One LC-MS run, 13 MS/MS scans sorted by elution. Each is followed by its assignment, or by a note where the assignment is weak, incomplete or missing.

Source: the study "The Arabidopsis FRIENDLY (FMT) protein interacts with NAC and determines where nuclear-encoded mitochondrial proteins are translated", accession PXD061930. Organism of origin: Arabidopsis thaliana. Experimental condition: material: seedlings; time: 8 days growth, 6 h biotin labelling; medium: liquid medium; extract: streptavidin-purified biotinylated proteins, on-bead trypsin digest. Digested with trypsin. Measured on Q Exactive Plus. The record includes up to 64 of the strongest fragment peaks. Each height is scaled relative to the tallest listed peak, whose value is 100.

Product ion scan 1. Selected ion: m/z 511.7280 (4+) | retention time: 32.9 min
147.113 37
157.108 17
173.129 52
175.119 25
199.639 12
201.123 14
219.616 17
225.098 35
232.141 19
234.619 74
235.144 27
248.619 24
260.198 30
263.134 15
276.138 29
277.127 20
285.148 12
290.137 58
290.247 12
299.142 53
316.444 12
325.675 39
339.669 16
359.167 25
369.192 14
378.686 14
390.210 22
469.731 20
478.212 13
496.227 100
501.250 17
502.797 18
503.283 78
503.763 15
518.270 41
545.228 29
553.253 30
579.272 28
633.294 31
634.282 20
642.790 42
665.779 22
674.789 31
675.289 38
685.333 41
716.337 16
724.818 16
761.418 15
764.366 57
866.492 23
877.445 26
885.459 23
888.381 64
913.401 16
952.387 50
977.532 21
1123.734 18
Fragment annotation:
175.119	y1
390.210	y3
518.270	y4
633.294	y5
952.387	y8
545.228	y9++
674.789	y12++
359.167	b3
496.227	b4
248.619	b4++
299.142	b5++
157.108	y1-H2O
501.250	y4-NH3
716.337	y6-CH4SO
888.381	y8-CH4SO
665.779	y12-H2O++
478.212	b4-H2O
579.272	b5-H2O
290.137	b5-H2O++
339.669	b6-H2O++
675.289	y12++ M+1
Candidate sequences:
1) SRDHTVSATHGDM[Oxidation]DQNTR, probability 0.99

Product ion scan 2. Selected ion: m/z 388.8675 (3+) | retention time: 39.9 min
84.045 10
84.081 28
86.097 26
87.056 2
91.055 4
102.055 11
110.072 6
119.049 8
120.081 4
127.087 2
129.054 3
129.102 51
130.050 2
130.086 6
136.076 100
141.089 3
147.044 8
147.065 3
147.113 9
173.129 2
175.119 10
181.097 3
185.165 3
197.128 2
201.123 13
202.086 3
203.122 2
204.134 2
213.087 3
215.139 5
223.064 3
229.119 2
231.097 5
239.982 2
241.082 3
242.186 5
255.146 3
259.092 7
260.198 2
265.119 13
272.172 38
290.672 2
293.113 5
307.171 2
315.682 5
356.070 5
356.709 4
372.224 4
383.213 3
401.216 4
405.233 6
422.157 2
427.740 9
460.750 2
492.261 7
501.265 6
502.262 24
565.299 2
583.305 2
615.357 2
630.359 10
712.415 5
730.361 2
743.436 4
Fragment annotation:
175.119	y1
272.172	y2
401.216	y3
502.262	y4
630.359	y5
315.682	y5++
743.436	y6
372.224	y6++
501.265	y8++
293.113	b2
422.157	b3
255.146	y2-NH3
307.171	y5-NH3++
427.740	y7-H2O++
492.261	y8-H2O++
265.119	a2
213.087	internal TE-H2O
231.097	internal TE
241.082	internal EE-H2O
242.186	internal LK
259.092	internal EE
84.045	imm. E-H2O
84.081	imm. K-NH3
86.097	imm. L/I
102.055	imm. E
136.076	imm. Y
Candidate sequences:
1) YEELKTEPR, probability 0.99

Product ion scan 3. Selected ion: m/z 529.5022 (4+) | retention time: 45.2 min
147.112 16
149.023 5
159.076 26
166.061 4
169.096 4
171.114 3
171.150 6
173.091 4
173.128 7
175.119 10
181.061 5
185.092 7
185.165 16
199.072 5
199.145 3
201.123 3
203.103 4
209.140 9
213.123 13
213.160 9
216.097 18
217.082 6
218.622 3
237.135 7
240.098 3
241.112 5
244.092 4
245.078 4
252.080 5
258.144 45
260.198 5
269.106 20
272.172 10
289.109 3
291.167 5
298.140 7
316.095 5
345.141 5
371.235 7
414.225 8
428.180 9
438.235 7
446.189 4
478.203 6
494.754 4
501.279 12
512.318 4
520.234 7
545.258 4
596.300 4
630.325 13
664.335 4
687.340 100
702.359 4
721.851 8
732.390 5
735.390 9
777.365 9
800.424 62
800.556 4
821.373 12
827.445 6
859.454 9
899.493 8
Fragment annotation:
147.112	y1
260.198	y2
664.335	y11++
721.851	y12++
216.097	b2
345.141	b3
446.189	b4
545.258	b5
777.365	y13-NH3++
199.072	b2-NH3
428.180	b4-H2O
Candidate sequences:
1) SQETVQDENTEDKHDVLK, probability 0.90

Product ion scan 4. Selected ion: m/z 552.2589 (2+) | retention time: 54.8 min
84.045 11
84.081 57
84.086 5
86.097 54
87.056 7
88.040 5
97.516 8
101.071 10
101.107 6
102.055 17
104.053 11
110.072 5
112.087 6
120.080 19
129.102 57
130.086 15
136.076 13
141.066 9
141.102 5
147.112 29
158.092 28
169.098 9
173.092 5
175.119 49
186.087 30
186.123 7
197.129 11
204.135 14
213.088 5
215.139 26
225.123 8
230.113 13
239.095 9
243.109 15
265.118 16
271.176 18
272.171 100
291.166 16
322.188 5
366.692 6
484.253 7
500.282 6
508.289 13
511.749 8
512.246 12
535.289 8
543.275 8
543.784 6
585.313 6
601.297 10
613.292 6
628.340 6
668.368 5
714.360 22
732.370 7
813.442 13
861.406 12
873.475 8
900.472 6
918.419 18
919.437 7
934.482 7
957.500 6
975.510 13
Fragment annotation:
175.119	y1
272.171	y2
484.253	y4
613.292	y5
861.406	y7
186.087	b2
243.109	b3
87.056	a1
158.092	a2
84.045	imm. E-H2O
88.040	imm. D
102.055	imm. E
112.087	imm. R-NH3
120.080	imm. F
Candidate sequences:
1) NAGFTEPDPR, probability 0.99

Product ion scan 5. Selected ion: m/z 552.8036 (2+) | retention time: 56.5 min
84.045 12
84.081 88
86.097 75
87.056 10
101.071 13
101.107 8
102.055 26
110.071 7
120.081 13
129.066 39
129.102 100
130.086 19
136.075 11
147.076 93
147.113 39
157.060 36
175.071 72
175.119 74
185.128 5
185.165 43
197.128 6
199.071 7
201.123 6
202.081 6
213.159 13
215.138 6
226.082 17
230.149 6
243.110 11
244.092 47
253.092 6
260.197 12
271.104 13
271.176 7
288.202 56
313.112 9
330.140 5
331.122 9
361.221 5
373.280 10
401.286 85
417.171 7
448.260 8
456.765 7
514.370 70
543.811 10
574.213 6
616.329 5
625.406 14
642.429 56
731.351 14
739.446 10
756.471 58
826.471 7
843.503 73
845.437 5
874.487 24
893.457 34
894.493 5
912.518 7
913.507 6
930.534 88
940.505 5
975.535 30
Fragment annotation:
175.119	y1
288.202	y2
401.286	y3
514.370	y4
642.429	y5
756.471	y6
843.503	y7
930.534	y8
175.071	b2
271.176	y2-NH3
625.406	y5-NH3
739.446	y6-NH3
826.471	y7-NH3
912.518	y8-H2O
913.507	y8-NH3
456.765	y8-H2O++
157.060	b2-H2O
244.092	b3-H2O
331.122	b4-H2O
574.213	b6-NH3
147.076	a2
202.081	internal SN
243.110	internal NQ
330.140	internal SNQ
417.171	internal SSNQ
84.045	imm. Q-NH3
86.097	imm. L/I
87.056	imm. N
101.071	imm. Q
Candidate sequences:
1) SSSSNQILLR, probability 0.99
Probably co-isolated: KTSEAVDILK, 2+, precursor 552.32. Ions: y1 147.113, b2 230.149, y2 260.197, y3 373.280, b6 616.329, b7 731.351, y8 874.487, y9 975.535

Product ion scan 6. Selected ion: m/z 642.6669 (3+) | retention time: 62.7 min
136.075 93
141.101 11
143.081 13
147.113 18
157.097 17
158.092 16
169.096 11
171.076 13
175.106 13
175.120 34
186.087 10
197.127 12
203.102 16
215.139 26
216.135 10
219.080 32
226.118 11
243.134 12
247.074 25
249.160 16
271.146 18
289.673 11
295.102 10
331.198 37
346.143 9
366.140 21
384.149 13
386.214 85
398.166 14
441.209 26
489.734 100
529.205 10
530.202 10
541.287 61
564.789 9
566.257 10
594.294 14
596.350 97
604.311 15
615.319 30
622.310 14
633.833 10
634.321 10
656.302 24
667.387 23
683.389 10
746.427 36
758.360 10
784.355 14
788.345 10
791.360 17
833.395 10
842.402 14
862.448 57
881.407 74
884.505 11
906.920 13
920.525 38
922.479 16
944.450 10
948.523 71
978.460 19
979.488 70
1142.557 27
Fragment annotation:
175.120	y1
656.302	y6
784.355	y7
881.407	y8
441.209	y8++
978.460	y9
489.734	y9++
622.310	y12++
862.448	y16++
203.102	b2
683.389	b6
948.523	b9
158.092	y1-NH3
175.106	a2
920.525	a9
136.075	imm. Y
Candidate sequences:
1) TTPNRLPPAPPQSGSSYR, probability 0.90

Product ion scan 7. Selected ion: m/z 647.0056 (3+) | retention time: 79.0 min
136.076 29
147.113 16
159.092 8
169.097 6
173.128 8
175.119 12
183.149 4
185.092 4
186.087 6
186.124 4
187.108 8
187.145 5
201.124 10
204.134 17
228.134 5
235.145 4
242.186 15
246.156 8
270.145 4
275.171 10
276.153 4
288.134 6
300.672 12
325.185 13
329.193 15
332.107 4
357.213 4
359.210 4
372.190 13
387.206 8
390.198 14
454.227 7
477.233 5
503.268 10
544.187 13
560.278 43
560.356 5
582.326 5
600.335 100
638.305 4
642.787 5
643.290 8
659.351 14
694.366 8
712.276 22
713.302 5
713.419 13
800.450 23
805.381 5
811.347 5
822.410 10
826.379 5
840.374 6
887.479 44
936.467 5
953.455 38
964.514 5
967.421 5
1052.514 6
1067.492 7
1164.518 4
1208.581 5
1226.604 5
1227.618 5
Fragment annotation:
147.113	y1
276.153	y2
390.198	y3
600.335	y5
300.672	y5++
713.419	y6
357.213	y6++
800.450	y7
887.479	y8
242.186	b2
953.455	b9
477.233	b9++
372.190	y3-H2O
582.326	y5-H2O
1208.581	b12-H2O
169.097	internal PA
173.128	internal SL-CO
187.108	internal VS
201.124	internal SL
228.134	internal LN
325.185	internal PLN
332.107	internal DSE
454.227	internal PLNE
544.187	internal PDSED
Candidate sequences:
1) IKPAPDSEDVSSLPLNEK, probability 0.99

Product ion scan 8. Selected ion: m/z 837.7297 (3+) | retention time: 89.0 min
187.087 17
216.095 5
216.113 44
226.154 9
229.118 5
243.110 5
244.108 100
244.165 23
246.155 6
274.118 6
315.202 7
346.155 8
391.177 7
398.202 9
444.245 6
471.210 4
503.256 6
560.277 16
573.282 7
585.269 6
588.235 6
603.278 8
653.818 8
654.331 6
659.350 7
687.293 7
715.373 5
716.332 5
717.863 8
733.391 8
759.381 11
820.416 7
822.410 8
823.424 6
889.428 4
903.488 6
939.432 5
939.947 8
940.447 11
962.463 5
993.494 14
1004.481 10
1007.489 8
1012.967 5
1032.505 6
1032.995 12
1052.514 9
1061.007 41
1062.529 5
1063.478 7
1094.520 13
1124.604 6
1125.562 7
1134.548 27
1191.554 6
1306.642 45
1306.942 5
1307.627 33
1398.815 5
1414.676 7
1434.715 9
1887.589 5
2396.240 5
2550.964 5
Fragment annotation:
244.165	y2
315.202	y3
444.245	y4
573.282	y5
759.381	y7
993.494	y9
1306.642	y12
653.818	y12++
1434.715	y13
717.863	y13++
889.428	y16++
939.947	y17++
1032.505	y20++
1061.007	y21++
1134.548	y22++
244.108	b2
391.177	b3
603.278	b12++
716.332	b14++
226.154	y2-H2O
1062.529	y10-H2O
1191.554	y11-H2O
1052.514	y21-NH3++
216.113	a2
229.118	internal EV
243.110	internal GGGA
940.447	y17++ M+1
Candidate sequences:
1) GWFGGGATDEVKPESPHSVEEAPK, probability 0.99

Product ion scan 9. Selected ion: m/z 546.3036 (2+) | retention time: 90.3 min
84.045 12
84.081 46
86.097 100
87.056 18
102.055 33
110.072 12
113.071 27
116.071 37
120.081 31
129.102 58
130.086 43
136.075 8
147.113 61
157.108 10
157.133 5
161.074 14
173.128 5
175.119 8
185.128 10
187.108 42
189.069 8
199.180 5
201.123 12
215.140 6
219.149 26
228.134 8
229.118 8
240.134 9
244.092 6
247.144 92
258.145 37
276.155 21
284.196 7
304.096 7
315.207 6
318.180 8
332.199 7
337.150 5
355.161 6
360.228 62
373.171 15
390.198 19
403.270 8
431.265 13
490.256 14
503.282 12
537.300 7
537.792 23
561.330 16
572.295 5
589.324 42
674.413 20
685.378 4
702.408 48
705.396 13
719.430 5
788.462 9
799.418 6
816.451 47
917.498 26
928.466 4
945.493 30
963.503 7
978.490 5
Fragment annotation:
147.113	y1
276.155	y2
390.198	y3
503.282	y4
490.256	b3
589.324	b4
702.408	b5
816.451	b6
945.493	b7
129.102	y1-H2O
130.086	y1-NH3
258.145	y2-H2O
373.171	y3-NH3
572.295	b4-NH3
685.378	b5-NH3
799.418	b6-NH3
928.466	b7-NH3
561.330	a4
674.413	a5
917.498	a7
537.300	precursor-H2O++
537.792	precursor-NH3++
219.149	internal FV-CO
228.134	internal LN
244.092	internal NE
247.144	internal FV
360.228	internal FVL
84.045	imm. E-H2O
84.081	imm. K-NH3
86.097	imm. L/I
87.056	imm. N
102.055	imm. E
120.081	imm. F
Candidate sequences:
1) RWFVLNEK, probability 0.99

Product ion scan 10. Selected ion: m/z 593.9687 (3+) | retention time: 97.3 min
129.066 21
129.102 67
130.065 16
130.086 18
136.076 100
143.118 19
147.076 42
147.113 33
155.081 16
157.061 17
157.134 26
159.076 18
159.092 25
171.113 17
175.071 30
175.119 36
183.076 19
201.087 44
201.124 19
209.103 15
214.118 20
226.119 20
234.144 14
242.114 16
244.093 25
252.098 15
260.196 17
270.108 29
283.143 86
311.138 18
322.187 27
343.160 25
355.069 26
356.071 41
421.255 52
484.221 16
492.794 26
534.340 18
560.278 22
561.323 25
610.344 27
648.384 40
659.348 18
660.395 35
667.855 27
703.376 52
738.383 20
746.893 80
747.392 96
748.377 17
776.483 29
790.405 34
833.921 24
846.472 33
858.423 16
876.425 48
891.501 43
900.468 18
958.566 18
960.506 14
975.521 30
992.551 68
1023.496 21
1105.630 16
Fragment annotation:
175.119	y1
322.187	y2
421.255	y3
534.340	y4
648.384	y5
776.483	y6
891.501	y7
992.551	y8
1105.630	y9
610.344	y10++
667.855	y11++
703.376	y12++
746.893	y13++
790.405	y14++
833.921	y15++
201.087	b2
975.521	y8-NH3
659.348	y11-NH3++
738.383	y13-NH3++
183.076	b2-H2O
270.108	b3-H2O
747.392	y13++ M+1
Candidate sequences:
1) [Acetyl]-ASSSADNLTDKNIVFR, probability 0.99
Probably co-isolated: VNEWVAEITK, 2+, precursor 594.82. Ions: y1 147.113, b2 214.118, b3 343.160, y5 561.323, y6 660.395, y7 846.472

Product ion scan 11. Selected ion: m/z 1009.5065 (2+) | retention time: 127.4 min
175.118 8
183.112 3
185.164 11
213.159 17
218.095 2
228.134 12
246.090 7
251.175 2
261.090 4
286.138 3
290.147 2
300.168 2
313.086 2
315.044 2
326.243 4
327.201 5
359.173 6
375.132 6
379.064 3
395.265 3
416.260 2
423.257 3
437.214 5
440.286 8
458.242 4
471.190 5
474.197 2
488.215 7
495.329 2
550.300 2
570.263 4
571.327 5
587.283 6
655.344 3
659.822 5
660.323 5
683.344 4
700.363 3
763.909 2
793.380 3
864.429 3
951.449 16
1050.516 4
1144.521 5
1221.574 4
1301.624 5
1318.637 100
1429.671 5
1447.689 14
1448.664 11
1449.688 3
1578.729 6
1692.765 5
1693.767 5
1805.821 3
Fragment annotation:
175.118	y1
290.147	y2
437.214	y3
550.300	y4
793.380	y6
864.429	y7
951.449	y8
1050.516	y9
1221.574	y11
1318.637	y12
659.822	y12++
1447.689	y13
1578.729	y14
1692.765	y15
1805.821	y16
213.159	b2
326.243	b3
440.286	b4
571.327	b5
700.363	b6
1301.624	y12-NH3
1429.671	y13-H2O
423.257	b4-NH3
683.344	b6-NH3
185.164	a2
218.095	internal NM-CO
228.134	internal LN
246.090	internal NM
261.090	internal ME
327.201	internal VLN
359.173	internal LNM
375.132	internal NME
458.242	internal VLNM
488.215	internal LNME
660.323	y12++ M+1
1693.767	y15 M+1
Candidate sequences:
1) IVLNMEPGNVSANEIFDR, probability 0.99

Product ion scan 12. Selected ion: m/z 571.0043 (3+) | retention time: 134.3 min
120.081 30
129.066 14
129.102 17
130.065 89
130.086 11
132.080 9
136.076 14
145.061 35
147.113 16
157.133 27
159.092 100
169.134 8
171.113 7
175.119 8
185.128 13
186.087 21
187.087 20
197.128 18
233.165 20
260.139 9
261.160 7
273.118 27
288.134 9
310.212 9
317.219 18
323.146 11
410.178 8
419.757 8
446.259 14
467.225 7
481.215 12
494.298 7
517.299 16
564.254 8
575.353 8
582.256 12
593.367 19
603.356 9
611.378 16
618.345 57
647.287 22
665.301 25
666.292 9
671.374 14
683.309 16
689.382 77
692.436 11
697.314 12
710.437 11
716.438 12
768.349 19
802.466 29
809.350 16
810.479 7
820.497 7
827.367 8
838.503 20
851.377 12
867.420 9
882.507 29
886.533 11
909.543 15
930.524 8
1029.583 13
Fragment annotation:
147.113	y1
317.219	y3
446.259	y4
517.299	y5
618.345	y6
689.382	y7
802.466	y8
930.524	y10
197.128	b2
611.378	b6
710.437	b7
838.503	b9
909.543	b10
129.102	y1-H2O
130.086	y1-NH3
671.374	y7-H2O
593.367	b6-H2O
692.436	b7-H2O
820.497	b9-H2O
169.134	a2
310.212	internal PVI
Candidate sequences:
1) VPVITTVAGALATAEGIK, probability 0.98

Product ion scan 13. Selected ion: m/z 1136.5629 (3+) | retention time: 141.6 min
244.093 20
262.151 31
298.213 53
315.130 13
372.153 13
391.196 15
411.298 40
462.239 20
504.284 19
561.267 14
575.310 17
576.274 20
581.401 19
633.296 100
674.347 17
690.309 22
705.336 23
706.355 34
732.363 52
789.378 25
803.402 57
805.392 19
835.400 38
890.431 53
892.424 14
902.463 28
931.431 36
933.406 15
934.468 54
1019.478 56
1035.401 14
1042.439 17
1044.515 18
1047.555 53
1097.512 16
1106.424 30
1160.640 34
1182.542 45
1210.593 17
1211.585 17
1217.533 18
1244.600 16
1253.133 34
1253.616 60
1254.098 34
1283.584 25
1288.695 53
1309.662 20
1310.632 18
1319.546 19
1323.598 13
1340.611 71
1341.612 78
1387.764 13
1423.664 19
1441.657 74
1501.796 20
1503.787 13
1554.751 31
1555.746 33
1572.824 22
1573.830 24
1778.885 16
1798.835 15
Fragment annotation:
1035.401	y8
1106.424	y9
1319.546	y11
1555.746	y29++
298.213	b3
411.298	b4
581.401	b6
1042.439	y9-CH4SO
Candidate sequences:
1) ALLLLGLSSGPDHPDVAATFINVAMM[Oxidation]YQDM[Oxidation]GK, probability 0.25
2) ALLLLGLSSGPDHPDVAATFINVAM[Oxidation]MYQDM[Oxidation]GK, probability 0.20
3) ALLLLGLSSGPDHPDVAATFINVAM[Oxidation]M[Oxidation]YQDMGK, probability 0.15